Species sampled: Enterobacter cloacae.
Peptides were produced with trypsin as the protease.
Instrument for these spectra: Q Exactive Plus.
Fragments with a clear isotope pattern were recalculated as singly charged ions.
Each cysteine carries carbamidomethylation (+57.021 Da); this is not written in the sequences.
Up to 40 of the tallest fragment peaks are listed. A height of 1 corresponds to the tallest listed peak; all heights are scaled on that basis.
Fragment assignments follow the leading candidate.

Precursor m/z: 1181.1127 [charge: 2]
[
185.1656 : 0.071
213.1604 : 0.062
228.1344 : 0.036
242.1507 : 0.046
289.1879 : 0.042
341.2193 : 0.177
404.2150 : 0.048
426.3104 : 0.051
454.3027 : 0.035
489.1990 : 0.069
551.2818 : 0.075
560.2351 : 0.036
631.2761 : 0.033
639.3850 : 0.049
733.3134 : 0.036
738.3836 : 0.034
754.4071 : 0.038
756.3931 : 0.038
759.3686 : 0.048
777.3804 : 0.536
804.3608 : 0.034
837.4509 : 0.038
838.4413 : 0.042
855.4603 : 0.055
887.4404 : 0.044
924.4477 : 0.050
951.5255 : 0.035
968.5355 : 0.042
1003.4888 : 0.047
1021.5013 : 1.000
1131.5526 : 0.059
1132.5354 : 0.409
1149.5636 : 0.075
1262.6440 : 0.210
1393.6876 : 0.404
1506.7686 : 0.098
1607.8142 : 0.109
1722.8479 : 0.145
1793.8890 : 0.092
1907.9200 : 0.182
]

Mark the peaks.
289.1879 [y3], 404.2150 [y4], 551.2818 [y5], 777.3804 [y7], 924.4477 [y8], 1021.5013 [y9], 1149.5636 [y10], 1262.6440 [y11], 1393.6876 [y12], 1506.7686 [y13], 1607.8142 [y14], 1722.8479 [y15], 1793.8890 [y16], 1907.9200 [y17], 213.1604 [b2], 341.2193 [b4], 454.3027 [b5], 639.3850 [b7], 754.4071 [b8], 855.4603 [b9], 968.5355 [b10], 759.3686 [y7-18], 1003.4888 [y9-18], 1131.5526 [y10-18], 1132.5354 [y10-17], 837.4509 [b9-18], 838.4413 [b9-17], 951.5255 [b10-17], 185.1656 [a2], 426.3104 [a5], 228.1344 [internal IN], 242.1507 [internal LQ], 489.1990 [internal PEFD], 560.2351 [internal PEFDA], 631.2761 [internal PEFDAA]

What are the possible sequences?
VIAGINADTIMLQPFPEFDAAK (0.99)

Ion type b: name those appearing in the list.
b2, b4, b5, b7, b8, b9 and b10.

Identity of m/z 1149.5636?
The m/z 1149.5636 peak is y10, meaning the last 10 residues (QPFPEFDAAK), charge 1+.